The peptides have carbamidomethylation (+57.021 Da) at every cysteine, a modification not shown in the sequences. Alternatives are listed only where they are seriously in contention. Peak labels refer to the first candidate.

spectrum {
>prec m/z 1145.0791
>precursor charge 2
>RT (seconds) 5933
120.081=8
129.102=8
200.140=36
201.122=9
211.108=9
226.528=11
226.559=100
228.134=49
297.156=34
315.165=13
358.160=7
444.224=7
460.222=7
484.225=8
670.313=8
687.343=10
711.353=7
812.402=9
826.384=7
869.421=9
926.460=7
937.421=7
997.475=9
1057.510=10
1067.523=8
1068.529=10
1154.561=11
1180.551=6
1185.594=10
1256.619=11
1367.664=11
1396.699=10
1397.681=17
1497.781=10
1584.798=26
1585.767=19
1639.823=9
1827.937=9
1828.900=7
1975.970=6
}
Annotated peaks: 1185.594 [y12] | 1256.619 [y13 +A] | 1497.781 [y15 +LQ] | 1584.798 [y16 +S] | 1827.937 [y19 +GSV] | 228.134 [b2 +NL] | 315.165 [b3 +S] | 1367.664 [y14-NH3] | 211.108 [b2-NH3] | 297.156 [b3-H2O] | 444.224 [b4-H2O] | 687.343 [b7-H2O] | 200.140 [a2] | 201.122 [int LS] | 358.160 [int DIE] | 120.081 [imm F]
Putative IDs:
* NLSFGSVSLQAGAHFGGIDIELG (90%)
Modifications: none
Calculated monoisotopic mass: 2288.1437 Da
Share of listed intensity explained: 45%
Bond coverage: 7 of 22
Precursor neutral mass: 2288.144 Da
Residues the ladder does not order: N1-L2, G5-V7, L9-Q10, G12-G23

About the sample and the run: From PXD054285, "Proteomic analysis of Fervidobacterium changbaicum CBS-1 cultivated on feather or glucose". Organism of origin: Fervidobacterium changbaicum. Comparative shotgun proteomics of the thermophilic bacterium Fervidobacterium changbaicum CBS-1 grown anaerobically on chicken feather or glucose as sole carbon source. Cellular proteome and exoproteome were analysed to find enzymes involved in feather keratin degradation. Peptides were produced with trypsin as the protease. The mass spectrometer used for acquisition was Orbitrap Exploris 480.